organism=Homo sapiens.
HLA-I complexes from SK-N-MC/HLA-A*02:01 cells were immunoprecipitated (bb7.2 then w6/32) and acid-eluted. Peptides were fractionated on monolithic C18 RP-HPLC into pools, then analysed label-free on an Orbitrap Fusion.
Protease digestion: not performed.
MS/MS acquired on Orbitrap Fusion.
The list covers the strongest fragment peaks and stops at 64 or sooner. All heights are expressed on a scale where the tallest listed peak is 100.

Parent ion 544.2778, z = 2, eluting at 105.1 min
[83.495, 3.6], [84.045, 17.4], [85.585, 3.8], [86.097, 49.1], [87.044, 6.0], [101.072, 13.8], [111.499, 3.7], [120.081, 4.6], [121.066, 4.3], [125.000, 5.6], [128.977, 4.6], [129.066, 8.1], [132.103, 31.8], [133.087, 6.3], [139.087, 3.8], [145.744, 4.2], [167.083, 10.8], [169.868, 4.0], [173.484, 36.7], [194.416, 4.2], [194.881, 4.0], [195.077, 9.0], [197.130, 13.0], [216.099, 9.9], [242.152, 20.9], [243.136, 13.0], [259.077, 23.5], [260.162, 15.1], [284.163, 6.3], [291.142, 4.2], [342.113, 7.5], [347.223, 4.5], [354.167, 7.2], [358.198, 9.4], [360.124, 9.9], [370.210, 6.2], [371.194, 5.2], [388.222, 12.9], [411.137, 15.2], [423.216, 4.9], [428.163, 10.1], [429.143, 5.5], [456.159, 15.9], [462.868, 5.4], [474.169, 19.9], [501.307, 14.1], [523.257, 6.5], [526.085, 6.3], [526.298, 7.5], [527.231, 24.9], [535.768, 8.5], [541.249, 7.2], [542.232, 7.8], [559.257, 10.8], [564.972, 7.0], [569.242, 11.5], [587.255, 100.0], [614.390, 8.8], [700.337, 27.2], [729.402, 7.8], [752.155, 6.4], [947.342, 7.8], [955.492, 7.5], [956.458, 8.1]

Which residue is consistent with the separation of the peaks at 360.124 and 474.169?
With a residue mass of 114.043, asparagine (N) matches the gap of 114.045.

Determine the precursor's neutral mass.
In daltons, 1086.541, from (m/z − 1.00728) × 2.

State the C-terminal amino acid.
It is leucine or isoleucine (L/I).

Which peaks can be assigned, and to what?
84.045 [a1], 86.097 [Imm-L/I], 101.072 [Imm-Q], 132.103 [y1], 195.077 [b2-CH4SO], 216.099 [internal-TN], 242.152 [y2-H2O], 243.136 [y2-NH3], 259.077 [b2], 260.162 [y2], 342.113 [b3-H2O], 360.124 [b3], 370.210 [y3-H2O], 371.194 [y3-NH3], 388.222 [y3], 456.159 [b4-H2O], 474.169 [b4], 501.307 [y4], 523.257 [b5-CH4SO], 535.768 [parent-NH3^2+], 559.257 [a5], 569.242 [b5-H2O], 587.255 [b5], 614.390 [y5], 700.337 [b6], 956.458 [b8]

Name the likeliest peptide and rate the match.
[Gln->pyro-Glu]-QM[Oxidation]TNILQQI (prob. 0.99)

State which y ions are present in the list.
y1, y2, y3, y4 and y5.

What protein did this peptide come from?
RING finger protein 214 (RNF214, Q8ND24), residues 573 to 581.

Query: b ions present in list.
b2, b3, b4, b5, b6 and b8.

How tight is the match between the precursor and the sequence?
The m/z should be 544.2762 in theory, so the error is +2.8 ppm.